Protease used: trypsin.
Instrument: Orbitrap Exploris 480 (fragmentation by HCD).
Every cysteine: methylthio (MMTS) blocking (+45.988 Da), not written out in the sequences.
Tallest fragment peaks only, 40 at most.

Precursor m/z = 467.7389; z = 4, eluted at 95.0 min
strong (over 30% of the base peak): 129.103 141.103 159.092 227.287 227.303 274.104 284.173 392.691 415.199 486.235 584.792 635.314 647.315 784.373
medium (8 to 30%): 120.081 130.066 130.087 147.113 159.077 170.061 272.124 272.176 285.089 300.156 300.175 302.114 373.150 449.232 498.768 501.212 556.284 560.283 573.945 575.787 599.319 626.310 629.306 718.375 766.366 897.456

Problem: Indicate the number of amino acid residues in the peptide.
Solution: A total of 16 residues.

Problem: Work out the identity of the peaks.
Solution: imm. F at 120.081; y1-H2O at 129.103; y1-NH3 at 130.087; y1 at 147.113; internal-TG at 159.077; imm. W at 159.092; internal-GDV at 272.124; a2 at 272.176; internal-TGD at 274.104; y2 at 284.173; internal-DAL at 300.156; b2 at 300.175; internal-WD at 302.114; internal-WDA at 373.150; y6 2+ at 392.691; b3 at 415.199; y7 2+ at 449.232; b4 at 486.235; y8 2+ at 498.768; internal-HSFE at 501.212; y9 2+ at 556.284; y4 at 560.283; y10-H2O 2+ at 575.787; y10 2+ at 584.792; b5 at 599.319; y11-H2O 2+ at 626.310; y5-H2O at 629.306; y11 2+ at 635.314; y5 at 647.315; y13-H2O 2+ at 718.375; y6-H2O at 766.366; y6 at 784.373; y7 at 897.456

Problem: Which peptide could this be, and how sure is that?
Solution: LWDALTGDVLHSFEHK
Assignment confidence: firm

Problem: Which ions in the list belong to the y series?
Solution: y1, y2, y4, y5, y6, y7, y8, y9, y10 and y11.

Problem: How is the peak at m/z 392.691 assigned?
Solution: The ion y6 2+ accounts for m/z 392.691: the last 6 residues (HSFEHK), charge 2+.